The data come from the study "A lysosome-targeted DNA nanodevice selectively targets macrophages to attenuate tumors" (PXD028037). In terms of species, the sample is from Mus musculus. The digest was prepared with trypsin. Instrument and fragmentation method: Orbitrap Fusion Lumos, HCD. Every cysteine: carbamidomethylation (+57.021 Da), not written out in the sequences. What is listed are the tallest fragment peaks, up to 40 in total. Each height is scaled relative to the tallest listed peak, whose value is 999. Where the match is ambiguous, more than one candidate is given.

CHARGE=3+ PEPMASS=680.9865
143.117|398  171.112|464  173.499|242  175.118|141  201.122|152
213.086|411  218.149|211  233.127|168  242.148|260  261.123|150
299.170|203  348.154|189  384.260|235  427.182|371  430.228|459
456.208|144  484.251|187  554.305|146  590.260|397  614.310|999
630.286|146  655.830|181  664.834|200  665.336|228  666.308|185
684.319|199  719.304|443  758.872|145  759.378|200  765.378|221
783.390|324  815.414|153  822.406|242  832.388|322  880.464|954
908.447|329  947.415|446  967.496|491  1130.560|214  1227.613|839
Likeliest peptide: GPSVDVEVPDVDLECPDAK [0.99]
Modified residues: only the fixed ones | Calculated monoisotopic mass: 2039.9358 Da | Mass error: +0.9 ppm | Intensity explained: 31% | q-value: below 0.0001 | Protein match: AHNAK nucleoprotein (Ahnak, E9Q616) | Taxon: Mus musculus | Order taken from the database: G1-D5, V6-E7, P9-V11, P16-D17, A18-K19
Peak annotations: 430.228 is y4, 947.415 is y8, 719.304 is y6, 590.260 is y5, 427.182 is internal PDVD, 783.390 is b8, 832.388 is y7, 765.378 is b8-H2O, 218.149 is y2, 684.319 is b7, 666.308 is b7-H2O, 201.122 is y2-NH3, 456.208 is b5
Further peaks fit a co-eluting peptide: GLLGALTSTPYSPTQHLER [z=3] - 171.112 is b2, 175.118 is y1, 554.305 is y4, 880.464 is y7, 967.496 is y8, 1130.560 is y9, 1227.613 is y10